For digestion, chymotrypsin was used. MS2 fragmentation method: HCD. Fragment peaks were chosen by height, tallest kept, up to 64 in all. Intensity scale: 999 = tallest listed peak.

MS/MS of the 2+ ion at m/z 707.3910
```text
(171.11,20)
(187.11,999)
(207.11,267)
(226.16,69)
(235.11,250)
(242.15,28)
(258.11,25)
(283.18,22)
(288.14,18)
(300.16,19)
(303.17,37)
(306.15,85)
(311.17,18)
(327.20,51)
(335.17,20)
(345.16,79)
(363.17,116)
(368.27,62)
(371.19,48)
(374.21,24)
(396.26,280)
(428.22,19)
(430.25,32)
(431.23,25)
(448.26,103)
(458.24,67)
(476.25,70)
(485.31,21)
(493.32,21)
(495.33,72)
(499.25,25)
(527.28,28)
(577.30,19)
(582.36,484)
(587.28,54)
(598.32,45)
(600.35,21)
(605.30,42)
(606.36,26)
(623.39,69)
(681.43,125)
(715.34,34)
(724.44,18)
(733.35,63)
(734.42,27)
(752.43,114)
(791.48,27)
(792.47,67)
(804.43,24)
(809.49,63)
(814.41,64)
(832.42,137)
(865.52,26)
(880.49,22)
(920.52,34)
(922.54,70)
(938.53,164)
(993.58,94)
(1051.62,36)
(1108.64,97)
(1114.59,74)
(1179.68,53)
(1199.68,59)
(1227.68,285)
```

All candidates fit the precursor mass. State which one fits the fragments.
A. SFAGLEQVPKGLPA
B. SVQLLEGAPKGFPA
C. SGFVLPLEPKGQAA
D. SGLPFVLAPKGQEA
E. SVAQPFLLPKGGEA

Choice A, SFAGLEQVPKGLPA. Match counts for b and y ions: 18 for A, 2 for B, 0 for C, 0 for D and 2 for E.

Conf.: 0.99
Annotation:
y2 187.11
y5 485.31
y6 582.36
y7 681.43
y8 809.49
y9 938.53
y10 1051.62
y11 1108.64
y12 1179.68
b2 235.11
b3 306.15
b4 363.17
b5 476.25
b6 605.30
b7 733.35
b8 832.42
b11 1114.59
b12 1227.68
y8-NH3 792.47
y9-H2O 920.52
b3-H2O 288.14
b4-H2O 345.16
b5-H2O 458.24
b6-H2O 587.28
b7-H2O 715.34
b8-H2O 814.41
a2 207.11
a4 335.17
a5 448.26
a6 577.30
a8 804.43
a12 1199.68
internal GL 171.11
internal PK 226.16
internal AGL 242.15
internal EQ 258.11
internal PKG 283.18
internal GLE 300.16
internal LEQ 371.19
internal PKGL 396.26
internal GLEQ 428.22
internal PKGLP 493.32